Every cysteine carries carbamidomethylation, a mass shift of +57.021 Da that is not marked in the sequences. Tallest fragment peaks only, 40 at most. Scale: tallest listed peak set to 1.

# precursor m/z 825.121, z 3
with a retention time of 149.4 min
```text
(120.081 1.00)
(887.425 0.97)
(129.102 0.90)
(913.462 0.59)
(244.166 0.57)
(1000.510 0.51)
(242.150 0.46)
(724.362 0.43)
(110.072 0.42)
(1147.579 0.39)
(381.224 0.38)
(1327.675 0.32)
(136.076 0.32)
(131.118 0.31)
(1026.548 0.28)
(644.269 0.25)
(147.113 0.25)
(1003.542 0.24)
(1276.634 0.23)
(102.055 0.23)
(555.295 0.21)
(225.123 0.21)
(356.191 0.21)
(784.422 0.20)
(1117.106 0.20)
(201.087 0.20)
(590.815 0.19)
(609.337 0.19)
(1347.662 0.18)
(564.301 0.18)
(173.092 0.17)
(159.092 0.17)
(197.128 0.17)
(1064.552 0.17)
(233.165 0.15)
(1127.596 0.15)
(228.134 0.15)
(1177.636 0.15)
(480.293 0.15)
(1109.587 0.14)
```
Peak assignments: 147.113 [y1], 1064.552 [y9], 1177.636 [y10], 242.150 [b2], 356.191 [b3], 129.102 [y1-H2O], 225.123 [b2-NH3]
Best candidate: LQNLDALTNLTVLSMQSNRLTK
Conf.: uncertain

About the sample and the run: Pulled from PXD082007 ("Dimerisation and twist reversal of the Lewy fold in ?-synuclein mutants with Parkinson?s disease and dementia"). The sample comes from Homo sapiens. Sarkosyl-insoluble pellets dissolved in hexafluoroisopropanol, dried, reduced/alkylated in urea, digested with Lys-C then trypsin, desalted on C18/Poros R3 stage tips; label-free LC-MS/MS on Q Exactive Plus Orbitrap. Sample conditions: material: brain; extract: sarkosyl-insoluble fraction; clinical group: Parkinson's disease; method: label-free LC-MS/MS, Q Exactive Plus. Proteolysis was carried out with trypsin. The method of fragmentation was HCD.